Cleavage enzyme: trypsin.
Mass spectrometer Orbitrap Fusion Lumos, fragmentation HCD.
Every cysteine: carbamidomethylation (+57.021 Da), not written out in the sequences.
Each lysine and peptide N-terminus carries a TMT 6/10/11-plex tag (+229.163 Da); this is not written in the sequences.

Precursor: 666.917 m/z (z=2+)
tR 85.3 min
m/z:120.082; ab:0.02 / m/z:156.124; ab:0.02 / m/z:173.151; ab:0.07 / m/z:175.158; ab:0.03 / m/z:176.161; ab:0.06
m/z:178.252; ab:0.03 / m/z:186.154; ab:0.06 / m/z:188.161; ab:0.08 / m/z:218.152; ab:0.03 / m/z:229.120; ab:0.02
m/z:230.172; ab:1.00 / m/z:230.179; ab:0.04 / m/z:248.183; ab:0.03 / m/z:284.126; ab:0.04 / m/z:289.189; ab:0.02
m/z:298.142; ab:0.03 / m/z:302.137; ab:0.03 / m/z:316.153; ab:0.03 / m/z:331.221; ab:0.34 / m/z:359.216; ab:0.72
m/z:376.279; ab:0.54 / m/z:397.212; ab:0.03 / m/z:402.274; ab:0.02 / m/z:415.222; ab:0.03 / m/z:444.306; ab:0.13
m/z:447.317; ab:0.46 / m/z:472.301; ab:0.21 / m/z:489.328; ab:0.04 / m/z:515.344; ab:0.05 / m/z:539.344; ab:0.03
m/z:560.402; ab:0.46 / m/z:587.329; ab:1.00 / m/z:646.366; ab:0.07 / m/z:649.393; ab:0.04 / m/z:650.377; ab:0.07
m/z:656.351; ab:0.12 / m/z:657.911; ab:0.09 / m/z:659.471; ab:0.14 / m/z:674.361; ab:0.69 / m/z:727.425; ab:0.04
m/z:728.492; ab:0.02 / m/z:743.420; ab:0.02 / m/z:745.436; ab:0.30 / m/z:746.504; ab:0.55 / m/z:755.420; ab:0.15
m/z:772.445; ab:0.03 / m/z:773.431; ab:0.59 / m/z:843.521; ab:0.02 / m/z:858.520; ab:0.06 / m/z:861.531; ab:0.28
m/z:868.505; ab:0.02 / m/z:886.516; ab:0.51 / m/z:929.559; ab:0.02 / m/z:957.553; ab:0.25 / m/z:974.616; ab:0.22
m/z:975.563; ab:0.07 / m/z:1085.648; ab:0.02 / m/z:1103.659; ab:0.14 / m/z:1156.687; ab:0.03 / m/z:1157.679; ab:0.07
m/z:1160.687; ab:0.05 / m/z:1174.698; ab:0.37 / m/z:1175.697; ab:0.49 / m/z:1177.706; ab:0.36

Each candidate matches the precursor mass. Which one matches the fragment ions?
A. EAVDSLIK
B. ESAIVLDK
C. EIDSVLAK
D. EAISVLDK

Option C, EIDSVLAK. Matched b and y ion counts: 4 for A, 4 for B, 14 for C and 4 for D.

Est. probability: 99%
Labelled peaks:
376.279,y1
447.317,y2
560.402,y3
659.471,y4
746.504,y5
861.531,y6
974.616,y7
359.216,b1
472.301,b2
587.329,b3
674.361,b4
773.431,b5
886.516,b6
957.553,b7
728.492,y5-H2O
843.521,y6-H2O
656.351,b4-H2O
755.420,b5-H2O
868.505,b6-H2O
331.221,a1
444.306,a2
646.366,a4
745.436,a5
858.520,a6
929.559,a7
657.911,precursor-H2O^2
229.120,int. ID
284.126,int. DSV-H2O
298.142,int. IDS-H2O
302.137,int. DSV
316.153,int. IDS
415.222,int. IDSV
230.172,whole tag